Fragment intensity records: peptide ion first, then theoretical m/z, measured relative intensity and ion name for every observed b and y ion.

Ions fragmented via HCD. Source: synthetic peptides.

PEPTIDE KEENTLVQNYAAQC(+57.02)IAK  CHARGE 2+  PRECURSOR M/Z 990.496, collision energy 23
218.150 14 y2;
491.265 32 y4;
501.230 12 b4;
602.278 15 b5;
619.323 14 y5;
690.360 34 y6;
715.362 59 b6;
761.397 36 y7;
814.430 86 b7;
917.444 46 b16^2;
926.449 71 y16^2;
942.489 38 b8;
1038.504 61 y9;
1166.562 100 y10;
1265.631 65 y11;
1378.715 15 y12

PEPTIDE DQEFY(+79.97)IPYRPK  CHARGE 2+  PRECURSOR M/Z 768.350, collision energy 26
244.093 36 b2;
244.166 8 y2;
373.135 29 b3;
400.267 7 y3;
563.330 2 y4;
582.286 6 y8^2;
646.807 7 y9^2;
660.383 100 y5;
710.837 4 y10^2;
763.233 28 b5;
773.467 27 y6;
876.318 16 b6;
1016.497 35 y7;
1136.434 1 b8;
1163.565 34 y8;
1292.608 21 y9

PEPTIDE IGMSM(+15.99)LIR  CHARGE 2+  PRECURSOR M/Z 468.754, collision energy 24
171.113 21 b2;
175.119 12 y1;
288.203 6 y2;
302.153 4 b3;
318.181 3 y5^2;
383.701 23 y6^2;
389.185 2 b4;
401.287 6 y3;
412.212 5 y7^2;
536.221 2 b5;
548.323 10 y4;
635.354 47 y5;
649.305 3 b6;
762.389 2 b7;
766.395 30 y6;
823.416 100 y7

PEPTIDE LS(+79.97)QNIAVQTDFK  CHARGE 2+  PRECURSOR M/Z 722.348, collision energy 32
147.113 15 y1;
294.181 24 y2;
409.208 8 y3;
638.314 43 y5;
737.383 43 y6;
808.420 100 y7;
921.504 26 y8;
1035.547 25 y9

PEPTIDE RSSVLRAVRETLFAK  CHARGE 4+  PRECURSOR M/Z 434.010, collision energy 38
147.113 100 y1;
183.113 6 y3^2;
218.150 31 y2;
272.166 4 b5^2;
331.172 27 b3;
342.549 12 b9^3;
350.217 20 b6^2;
365.218 14 y3;
385.563 29 b10^3;
385.735 6 b7^2;
419.246 92 b11^3;
430.241 39 b4;
435.269 12 b8^2;
456.941 78 b12^3;
478.302 4 y4;
482.285 12 y8^2;
497.300 61 y13^3;
505.963 90 b13^3;
513.320 8 b9^2;
526.310 8 y14^3;
529.642 24 b14^3;
543.325 10 b5;
577.841 4 b10^2;
579.350 6 y5;
628.365 12 b11^2;
684.907 27 b12^2;
701.930 4 y12^2;
745.446 4 y13^2;
758.441 12 b13^2

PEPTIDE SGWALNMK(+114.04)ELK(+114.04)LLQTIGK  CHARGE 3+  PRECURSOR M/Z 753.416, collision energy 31
145.061 8 b2;
147.113 12 y1;
204.134 59 y2;
317.218 25 y3;
331.140 95 b3;
402.177 83 b4;
418.266 42 y4;
507.819 17 y8^2;
515.261 20 b5;
546.325 44 y5;
564.361 13 y9^2;
628.882 3 y10^2;
629.304 5 b6;
659.409 60 y6;
749.951 44 y11^2;
760.345 8 b7;
772.493 69 y7;
800.419 5 b12^2;
815.471 48 y12^2;
856.961 4 b13^2;
872.493 83 y13^2;
929.035 76 y14^2;
964.554 100 y15^2;
1014.631 37 y8;
1057.593 11 y16^2;
1127.715 18 y9;
1131.525 5 b9;
1244.609 7 b10;
1256.757 23 y10;
1498.895 6 y11

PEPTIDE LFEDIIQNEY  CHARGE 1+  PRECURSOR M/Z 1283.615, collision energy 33
182.081 3 y1;
261.160 27 b2;
390.202 14 b3;
425.167 9 y3;
505.229 100 b4;
553.225 6 y4;
618.313 53 b5;
666.309 3 y5;
731.397 10 b6;
859.456 4 b7;
1102.542 4 b9

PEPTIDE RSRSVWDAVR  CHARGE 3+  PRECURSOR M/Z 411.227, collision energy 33
175.119 42 y1;
200.624 10 b3^2;
244.140 8 b2;
274.187 5 y2;
293.675 2 b5^2;
323.669 1 y5^2;
345.224 48 y3;
386.714 3 b6^2;
444.228 100 b7^2;
460.251 40 y4;
479.746 37 b8^2;
494.770 2 y8^2;
529.281 13 b9^2;
538.286 16 y9^2;
586.342 1 b5;
646.331 26 y5;
745.399 6 y6;
832.431 5 y7;
958.485 1 b8

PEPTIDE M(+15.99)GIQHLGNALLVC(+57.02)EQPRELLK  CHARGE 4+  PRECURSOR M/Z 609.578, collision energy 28
147.113 15 y1;
205.064 4 b2;
260.197 5 y2;
292.136 5 b5^2;
318.148 10 b3;
348.679 2 b6^2;
373.281 2 y3;
377.189 2 b7^2;
424.564 5 y10^3;
434.211 13 b8^2;
462.259 4 y11^3;
469.729 35 b9^2;
526.271 8 b10^2;
582.813 2 b11^2;
583.266 8 b5;
586.808 45 y9^2;
618.349 2 y16^3;
636.342 83 y10^2;
664.035 5 y17^3;
692.884 100 y11^2;
696.350 2 b6;
744.416 8 y19^3;
749.427 38 y12^2;
753.371 4 b7;
755.477 11 y6;
763.423 23 y20^3;
784.945 10 y13^2;
841.967 7 y14^2;
867.414 5 b8;
870.477 33 y15^2;
883.536 5 y7;
927.019 6 y16^2;
938.451 18 b9;
995.549 5 y17^2;
1051.535 6 b10;
1172.609 8 y9;
1271.678 2 y10

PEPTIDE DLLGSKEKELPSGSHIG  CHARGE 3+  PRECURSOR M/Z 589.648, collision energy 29
189.123 16 y2;
229.118 72 b2;
326.182 8 y3;
327.664 77 y7^2;
342.202 12 b3;
384.206 9 y8^2;
399.224 4 b4;
413.214 2 y4;
470.236 8 y5;
486.256 2 b5;
500.769 11 b9^2;
512.775 2 y10^2;
557.311 16 b10^2;
577.296 2 y11^2;
641.344 8 y12^2;
649.354 2 b12^2;
654.321 100 y7;
684.859 6 y13^2;
713.370 51 y14^2;
721.380 3 b14^2;
743.393 4 b7;
767.405 14 y8;
769.912 42 y15^2;
789.910 31 b15^2;
871.488 4 b8;
896.447 4 y9;
1000.531 7 b9;
1024.542 2 y10;
1113.615 10 b10;
1153.585 2 y11

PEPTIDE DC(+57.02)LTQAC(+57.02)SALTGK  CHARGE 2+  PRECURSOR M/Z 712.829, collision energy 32
147.113 6 y1;
204.134 21 y2;
276.065 100 b2;
305.182 35 y3;
389.149 17 b3;
404.205 1 y8^2;
418.266 18 y4;
489.303 9 y5;
490.197 14 b4;
518.758 1 y10^2;
576.335 16 y6;
618.255 2 b5;
689.292 4 b6;
736.366 28 y7;
807.403 44 y8;
935.461 27 y9;
1036.509 47 y10;
1149.593 15 y11

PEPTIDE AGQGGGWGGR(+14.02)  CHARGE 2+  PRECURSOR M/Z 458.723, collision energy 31
129.066 14 b2;
189.135 5 y1;
246.156 4 y2;
257.124 7 b3;
303.178 36 y3;
314.146 3 b4;
394.694 2 y8^2;
489.257 12 y4;
546.278 17 y5;
603.300 29 y6;
660.321 100 y7;
788.380 3 y8;
845.401 2 y9

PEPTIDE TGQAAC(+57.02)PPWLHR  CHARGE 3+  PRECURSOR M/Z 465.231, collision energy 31
159.076 20 b2;
175.119 16 y1;
287.135 11 b3;
306.174 2 y4^2;
312.178 15 y2;
354.701 19 y5^2;
358.172 4 b4;
403.227 86 y6^2;
425.262 24 y3;
429.209 2 b5;
483.242 13 y7^2;
554.279 1 y9^2;
589.240 2 b6;
611.341 26 y4;
708.394 51 y5;
805.447 100 y6;
965.477 14 y7;
1036.515 11 y8;
1107.552 2 y9

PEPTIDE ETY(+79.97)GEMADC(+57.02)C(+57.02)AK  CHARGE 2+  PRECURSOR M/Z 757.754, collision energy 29
147.113 8 y1;
218.150 6 y2;
231.098 4 b2;
378.181 20 y3;
538.211 35 y4;
653.238 69 y5;
660.191 6 b5;
693.232 5 y11^2;
724.275 89 y6;
855.316 100 y7;
984.358 25 y8;
1041.380 66 y9;
1284.409 21 y10